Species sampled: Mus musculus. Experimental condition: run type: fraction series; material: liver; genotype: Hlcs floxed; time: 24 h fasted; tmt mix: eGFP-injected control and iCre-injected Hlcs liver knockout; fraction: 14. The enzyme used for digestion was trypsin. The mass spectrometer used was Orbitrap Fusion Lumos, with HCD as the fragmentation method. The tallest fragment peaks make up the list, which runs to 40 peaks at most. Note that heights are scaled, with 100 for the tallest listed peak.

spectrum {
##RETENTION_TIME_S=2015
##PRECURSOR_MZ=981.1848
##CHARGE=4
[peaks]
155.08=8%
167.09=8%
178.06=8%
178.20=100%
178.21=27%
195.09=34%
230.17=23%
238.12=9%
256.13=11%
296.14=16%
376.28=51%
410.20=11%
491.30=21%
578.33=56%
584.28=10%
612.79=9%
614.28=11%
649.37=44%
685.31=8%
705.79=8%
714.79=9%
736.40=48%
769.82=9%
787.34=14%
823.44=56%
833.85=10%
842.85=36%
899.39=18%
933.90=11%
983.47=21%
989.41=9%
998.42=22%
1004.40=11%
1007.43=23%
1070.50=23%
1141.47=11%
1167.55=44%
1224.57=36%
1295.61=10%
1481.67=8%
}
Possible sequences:
1. GHTGFSSNSEHGTEAGQISEPGTATGEAGPSC[Carbamidomethyl]SSASDK[TMT6plex] (almost certain)
Formula: C155[13C]4H246N47[15N]O66S; Theoretical neutral mass: 3920.7194 Da; Explained intensity: 79%; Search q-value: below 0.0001; Species: Mus musculus; Observed mass: 3920.710 Da; Order not fixed by the main ion series: G1-H2, G4-E10, G12-E14, A15-Q17, S19-E20, P21-T25, G26-E27
Assignments: y1 = 376.28, y2 = 491.30, y3 = 578.33, y4 = 649.37, y5 = 736.40, y6 = 823.44, y7 = 983.47, y8 = 1070.50, y9 = 1167.55, y9(2+) = 584.28, y10 = 1224.57, y10(2+) = 612.79, y11 = 1295.61, y13 = 1481.67, b2 = 195.09, b3 = 296.14, b10 = 1004.40, b11 = 1141.47, b14(2+) = 714.79, b17(2+) = 842.85, b18(2+) = 899.39, b20(2+) = 1007.43, b14-18(2+) = 705.79, b16-18(2+) = 769.82, b17-18(2+) = 833.85, b19-18(2+) = 933.90, b20-18(2+) = 998.42, a2 = 167.09, PG internal = 155.08, PGT-18 internal = 238.12, PGT internal = 256.13, whole tag = 230.17